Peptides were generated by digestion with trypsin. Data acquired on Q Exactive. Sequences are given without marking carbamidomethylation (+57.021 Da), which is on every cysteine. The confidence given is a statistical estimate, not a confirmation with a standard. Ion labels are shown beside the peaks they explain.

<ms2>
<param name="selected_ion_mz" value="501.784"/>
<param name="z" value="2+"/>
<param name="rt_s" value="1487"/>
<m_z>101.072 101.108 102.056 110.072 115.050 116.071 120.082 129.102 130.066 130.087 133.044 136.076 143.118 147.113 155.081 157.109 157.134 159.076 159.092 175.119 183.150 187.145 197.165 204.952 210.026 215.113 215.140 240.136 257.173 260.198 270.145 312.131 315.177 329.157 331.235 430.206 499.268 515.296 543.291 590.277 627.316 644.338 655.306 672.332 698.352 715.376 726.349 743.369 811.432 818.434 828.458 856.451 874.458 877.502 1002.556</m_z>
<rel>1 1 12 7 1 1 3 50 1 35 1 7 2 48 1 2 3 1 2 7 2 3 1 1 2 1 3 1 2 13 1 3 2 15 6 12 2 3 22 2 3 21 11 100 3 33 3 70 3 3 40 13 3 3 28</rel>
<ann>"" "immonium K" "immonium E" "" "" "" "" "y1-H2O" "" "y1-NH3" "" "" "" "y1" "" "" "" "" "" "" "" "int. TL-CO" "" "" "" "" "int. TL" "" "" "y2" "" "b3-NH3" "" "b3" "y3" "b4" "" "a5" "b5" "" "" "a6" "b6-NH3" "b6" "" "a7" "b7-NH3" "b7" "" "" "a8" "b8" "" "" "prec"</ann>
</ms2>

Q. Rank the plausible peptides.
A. {"RGDTLEALK": "99%"}

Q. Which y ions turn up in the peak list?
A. y1, y2 and y3.

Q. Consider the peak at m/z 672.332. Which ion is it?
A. m/z 672.332, ion b6, the first 6 residues (RGDTLE), charge 1+.

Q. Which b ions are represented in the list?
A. b3, b4, b5, b6, b7 and b8.